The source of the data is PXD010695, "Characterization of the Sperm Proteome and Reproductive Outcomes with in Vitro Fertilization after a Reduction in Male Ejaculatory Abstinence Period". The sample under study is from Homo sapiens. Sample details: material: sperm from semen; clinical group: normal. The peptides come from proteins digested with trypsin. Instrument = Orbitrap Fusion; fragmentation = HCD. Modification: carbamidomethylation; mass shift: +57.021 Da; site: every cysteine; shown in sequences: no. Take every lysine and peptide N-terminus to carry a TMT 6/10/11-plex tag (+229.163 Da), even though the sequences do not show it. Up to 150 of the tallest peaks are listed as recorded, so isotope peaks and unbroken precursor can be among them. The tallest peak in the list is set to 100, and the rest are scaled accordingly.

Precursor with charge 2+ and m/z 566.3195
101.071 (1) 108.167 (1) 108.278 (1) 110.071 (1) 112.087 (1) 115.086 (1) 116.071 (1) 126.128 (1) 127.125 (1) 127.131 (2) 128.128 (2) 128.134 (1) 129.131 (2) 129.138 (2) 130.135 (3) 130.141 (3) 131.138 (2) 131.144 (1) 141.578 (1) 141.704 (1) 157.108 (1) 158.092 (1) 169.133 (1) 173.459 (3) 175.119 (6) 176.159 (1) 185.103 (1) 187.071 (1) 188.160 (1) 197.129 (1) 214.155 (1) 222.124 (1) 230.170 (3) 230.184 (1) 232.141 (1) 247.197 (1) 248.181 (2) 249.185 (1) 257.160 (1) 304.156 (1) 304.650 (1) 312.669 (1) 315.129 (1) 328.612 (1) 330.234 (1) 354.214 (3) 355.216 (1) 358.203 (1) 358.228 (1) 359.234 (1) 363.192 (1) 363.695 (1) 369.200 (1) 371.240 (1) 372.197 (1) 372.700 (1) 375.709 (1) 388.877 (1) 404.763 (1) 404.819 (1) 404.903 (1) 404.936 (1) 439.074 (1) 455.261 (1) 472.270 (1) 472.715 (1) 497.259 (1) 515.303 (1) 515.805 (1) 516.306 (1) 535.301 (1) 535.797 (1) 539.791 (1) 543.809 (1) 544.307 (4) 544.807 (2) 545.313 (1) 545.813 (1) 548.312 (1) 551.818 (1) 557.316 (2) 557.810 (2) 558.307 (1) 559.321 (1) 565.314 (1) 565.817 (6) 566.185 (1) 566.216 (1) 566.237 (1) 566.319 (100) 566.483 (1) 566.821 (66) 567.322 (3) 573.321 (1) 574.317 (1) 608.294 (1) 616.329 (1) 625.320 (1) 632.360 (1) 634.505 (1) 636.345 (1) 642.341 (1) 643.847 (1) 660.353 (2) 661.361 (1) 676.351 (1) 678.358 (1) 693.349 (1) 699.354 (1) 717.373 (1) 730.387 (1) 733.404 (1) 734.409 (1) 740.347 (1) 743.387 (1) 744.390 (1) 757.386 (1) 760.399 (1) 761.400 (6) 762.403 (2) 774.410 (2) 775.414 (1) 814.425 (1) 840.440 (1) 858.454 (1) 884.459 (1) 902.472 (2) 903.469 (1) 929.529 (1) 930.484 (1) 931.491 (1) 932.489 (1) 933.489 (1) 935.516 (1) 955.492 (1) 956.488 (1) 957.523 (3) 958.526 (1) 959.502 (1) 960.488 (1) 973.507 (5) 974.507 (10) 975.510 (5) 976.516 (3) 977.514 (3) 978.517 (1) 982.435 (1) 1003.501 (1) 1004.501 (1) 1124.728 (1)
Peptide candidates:
#1 QNTSTPVR | confident
Modified residues: only the fixed ones
Chemical formula: C44[13C]4H83N14[15N]O16
Calculated monoisotopic mass: 1130.6247 Da
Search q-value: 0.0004
Protein's organism: Homo sapiens
Fragment assignments:
* 101.071 = Q immonium
* 112.087 = R-NH3 immonium
* 126.128 = reporter
* 127.125 = reporter
* 127.131 = reporter
* 128.128 = reporter
* 128.134 = reporter
* 129.131 = reporter
* 129.138 = reporter
* 130.135 = reporter
* 130.141 = reporter
* 131.138 = reporter
* 131.144 = reporter
* 157.108 = y1-H2O
* 158.092 = y1-NH3
* 175.119 = y1
* 230.170 = tag ion
* 257.160 = y2-NH3
* 330.234 = a1
* 354.214 = y3-NH3
* 355.216 = y3-NH3 isotope
* 358.228 = b1
* 359.234 = b1 isotope
* 371.240 = y3
* 455.261 = y4-NH3
* 472.270 = b2
* 557.316 = p-H2O 2+
* 557.810 = p-NH3 2+
* 558.307 = p-NH3 2+ isotope
* 559.321 = y5
* 566.319 = p 2+
* 566.821 = p 2+ isotope
* 567.322 = p 2+ 2nd isotope
* 573.321 = b3
* 632.360 = a4
* 642.341 = b4-H2O
* 660.353 = b4
* 661.361 = b4 isotope
* 733.404 = a5
* 734.409 = a5 isotope
* 743.387 = b5-H2O
* 744.390 = b5-H2O isotope
* 757.386 = y7-NH3
* 761.400 = b5
* 762.403 = b5 isotope
* 774.410 = y7
* 775.414 = y7 isotope
* 840.440 = b6-H2O
* 858.454 = b6
* 929.529 = a7
* 957.523 = b7
* 958.526 = b7 isotope